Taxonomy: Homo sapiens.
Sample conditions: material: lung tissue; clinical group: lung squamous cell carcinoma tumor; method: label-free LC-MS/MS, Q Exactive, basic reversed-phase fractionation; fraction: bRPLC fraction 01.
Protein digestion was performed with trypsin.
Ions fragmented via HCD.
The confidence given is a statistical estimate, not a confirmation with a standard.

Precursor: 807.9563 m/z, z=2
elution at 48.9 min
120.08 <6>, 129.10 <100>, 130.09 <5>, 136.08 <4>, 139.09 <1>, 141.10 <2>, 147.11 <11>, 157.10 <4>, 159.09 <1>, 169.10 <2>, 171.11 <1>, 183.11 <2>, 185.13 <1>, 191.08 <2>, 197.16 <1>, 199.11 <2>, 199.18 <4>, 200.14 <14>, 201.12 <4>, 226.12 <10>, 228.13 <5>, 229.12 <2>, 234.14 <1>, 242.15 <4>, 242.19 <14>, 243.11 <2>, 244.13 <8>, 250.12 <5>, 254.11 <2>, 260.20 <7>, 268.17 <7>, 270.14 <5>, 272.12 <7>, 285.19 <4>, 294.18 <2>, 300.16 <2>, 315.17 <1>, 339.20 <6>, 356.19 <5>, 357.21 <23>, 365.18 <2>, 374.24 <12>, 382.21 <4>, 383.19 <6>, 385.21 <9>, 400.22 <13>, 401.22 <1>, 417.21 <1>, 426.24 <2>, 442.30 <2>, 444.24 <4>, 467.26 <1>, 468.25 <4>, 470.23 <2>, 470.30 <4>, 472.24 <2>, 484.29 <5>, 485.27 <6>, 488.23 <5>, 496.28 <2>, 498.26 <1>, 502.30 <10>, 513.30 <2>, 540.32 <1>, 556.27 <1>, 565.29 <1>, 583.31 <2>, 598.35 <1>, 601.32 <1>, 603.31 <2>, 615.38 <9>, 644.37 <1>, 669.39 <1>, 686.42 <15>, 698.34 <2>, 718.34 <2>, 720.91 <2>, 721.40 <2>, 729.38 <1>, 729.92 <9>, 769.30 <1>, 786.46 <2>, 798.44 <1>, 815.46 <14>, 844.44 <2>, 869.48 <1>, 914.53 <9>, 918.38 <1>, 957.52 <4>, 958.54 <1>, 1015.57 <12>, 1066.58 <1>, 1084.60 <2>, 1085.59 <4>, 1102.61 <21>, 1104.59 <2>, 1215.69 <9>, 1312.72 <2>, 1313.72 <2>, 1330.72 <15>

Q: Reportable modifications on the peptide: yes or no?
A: Yes. Modification entry: carbamylation on the N-terminus.

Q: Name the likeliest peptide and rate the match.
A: [+43.0058]-IKDLSTVEALQNLK (very high, 99%)

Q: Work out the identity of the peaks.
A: a1 129.10 | y1-NH3 130.09 | y1 147.11 | b1 157.10 | LS-H2O internal 183.11 | AL internal 185.13 | NL-CO internal 200.14 | LS internal 201.12 | NL internal 228.13 | DL internal 229.12 | LQ internal 242.15 | y2-H2O 242.19 | QN internal 243.11 | KD internal 244.13 | y2 260.20 | b2-NH3 268.17 | b2 285.19 | VEA internal 300.16 | LQN internal 356.19 | y3-NH3 357.21 | y3 374.24 | b3-H2O 382.21 | b3-NH3 383.19 | b3 400.22 | KDLS internal 444.24 | y4-H2O 484.29 | y4-NH3 485.27 | b4-NH3 496.28 | y4 502.30 | b4 513.30 | b5-NH3 583.31 | y5-NH3 598.35 | y5 615.38 | y6-NH3 669.39 | y6 686.42 | y13-H2O++ 720.91 | y13-NH3++ 721.40 | y13++ 729.92 | y7-NH3 798.44 | y7 815.46 | y8 914.53 | y9 1015.57 | y10-H2O 1084.60 | y10-NH3 1085.59 | y10 1102.61 | y11 1215.69 | y12-H2O 1312.72 | y12-H2O isotope 1313.72 | y12 1330.72

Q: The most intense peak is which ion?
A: The peak at m/z 129.10 is the ion a1, which here means the first residue (I), charge 1+, minus CO.

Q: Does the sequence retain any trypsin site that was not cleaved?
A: 1 left uncut: after K2.

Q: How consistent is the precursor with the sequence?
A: That is an error of -0.5 ppm, since the calculated m/z is 807.9567.

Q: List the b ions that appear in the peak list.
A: b1, b2, b3 and b4.